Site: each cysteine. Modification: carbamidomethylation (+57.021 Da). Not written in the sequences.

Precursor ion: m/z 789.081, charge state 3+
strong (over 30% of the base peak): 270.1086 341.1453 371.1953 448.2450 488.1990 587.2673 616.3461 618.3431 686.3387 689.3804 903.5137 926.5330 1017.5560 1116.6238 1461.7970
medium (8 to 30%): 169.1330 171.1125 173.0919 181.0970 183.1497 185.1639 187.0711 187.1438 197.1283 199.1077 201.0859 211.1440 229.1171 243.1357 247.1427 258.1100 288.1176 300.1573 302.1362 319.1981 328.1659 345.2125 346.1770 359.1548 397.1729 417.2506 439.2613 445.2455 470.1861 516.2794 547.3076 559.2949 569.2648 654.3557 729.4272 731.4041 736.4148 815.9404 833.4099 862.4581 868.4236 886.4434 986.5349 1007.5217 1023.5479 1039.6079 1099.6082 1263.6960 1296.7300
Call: DATAEVVFAPTFVNLTAAVEATK (0.99)
Mods: none
Formula: C107H169N25O35
Bond coverage: 17 of 22
From protein: Triosephosphate isomerase (tpiA, E6MEK9)
Location: 33-55
Precursor neutral mass: 2364.221 Da
What each peak is: AV internal = 171.1125, AT internal = 173.0919, PT-H2O internal = 181.0970, b2 = 187.0711, PT internal = 199.1077, AE internal = 201.0859, EV internal = 229.1171, VF internal = 247.1427, b3-H2O = 270.1086, b3 = 288.1176, AEV internal = 300.1573, TAE internal = 302.1362, y3 = 319.1981, PTF-H2O internal = 328.1659, b4-H2O = 341.1453, PTF internal = 346.1770, b4 = 359.1548, AAVE internal = 371.1953, VVFA internal = 417.2506, PTFV internal = 445.2455, y4 = 448.2450, b5-H2O = 470.1861, b5 = 488.1990, y5 = 547.3076, b6 = 587.2673, y6 = 618.3431, b7 = 686.3387, y7 = 689.3804, y14++ = 731.4041, b8 = 833.4099, y9 = 903.5137, y10 = 1017.5560, y11-NH3 = 1099.6082, y11 = 1116.6238, y12 = 1263.6960, y14 = 1461.7970

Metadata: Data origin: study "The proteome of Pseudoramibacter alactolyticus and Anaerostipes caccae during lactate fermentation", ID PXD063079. The study covers Anaerostipes caccae and Pseudoramibacter alactolyticus. Sample details: material: cells; time: mid-exponential phase. Cleaved with trypsin. Run on Q Exactive, fragmented with HCD.